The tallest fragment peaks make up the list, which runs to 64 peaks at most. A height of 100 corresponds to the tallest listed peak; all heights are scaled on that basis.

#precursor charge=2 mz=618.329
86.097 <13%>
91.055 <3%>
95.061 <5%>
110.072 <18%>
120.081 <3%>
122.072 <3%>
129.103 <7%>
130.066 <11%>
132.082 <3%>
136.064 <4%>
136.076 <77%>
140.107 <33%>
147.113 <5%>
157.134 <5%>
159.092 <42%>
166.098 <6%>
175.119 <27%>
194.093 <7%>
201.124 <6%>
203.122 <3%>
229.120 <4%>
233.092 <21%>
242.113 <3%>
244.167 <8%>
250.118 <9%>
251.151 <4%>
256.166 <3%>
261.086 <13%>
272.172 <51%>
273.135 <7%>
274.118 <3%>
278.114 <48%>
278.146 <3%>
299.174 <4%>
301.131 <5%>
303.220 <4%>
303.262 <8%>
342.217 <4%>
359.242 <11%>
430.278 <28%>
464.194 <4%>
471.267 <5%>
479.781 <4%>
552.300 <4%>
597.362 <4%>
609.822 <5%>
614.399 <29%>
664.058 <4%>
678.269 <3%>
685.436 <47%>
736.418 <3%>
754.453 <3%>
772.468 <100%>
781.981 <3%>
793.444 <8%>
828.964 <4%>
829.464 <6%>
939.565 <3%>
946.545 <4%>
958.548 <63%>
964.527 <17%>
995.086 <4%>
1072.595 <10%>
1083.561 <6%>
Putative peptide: YNWSAK(+56.03)AK(+56.03)R (90%)
Modified residues: propionylation on K6 and propionylation on K8 | Theoretical neutral mass: 1234.6459 Da | Cleavages seen: 8 of 8 | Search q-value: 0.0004 | Source protein: Large ribosomal subunit protein eL37 (RPL37, P61927) | Position in protein: 47-55 | Neutral mass: 1234.643 Da | Order taken from the database: none
Fragment assignments: 175.119 is y1; 359.242 is y2; 430.278 is y3; 614.399 is y4; 685.436 is y5; 772.468 is y6; 958.548 is y7; 479.781 is y7^2; 1072.595 is y8; 278.114 is b2; 464.194 is b3; 342.217 is y2-NH3; 754.453 is y6-H2O; 471.267 is y7-NH3^2; 261.086 is b2-NH3; 250.118 is a2; 609.822 is p-NH3^2; 256.166 is AK(+56.03) internal; 273.135 is NW-CO internal; 274.118 is WS internal; 301.131 is NW internal; 136.076 is immonium Y; 159.092 is immonium W

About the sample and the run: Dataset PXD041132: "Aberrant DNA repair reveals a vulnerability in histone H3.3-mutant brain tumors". Organism of origin: Homo sapiens. Conditions of this sample: strain: U2OS; material: cells (histone gel bands from total extract). Enzyme: trypsin. Acquired on Q Exactive HF with HCD.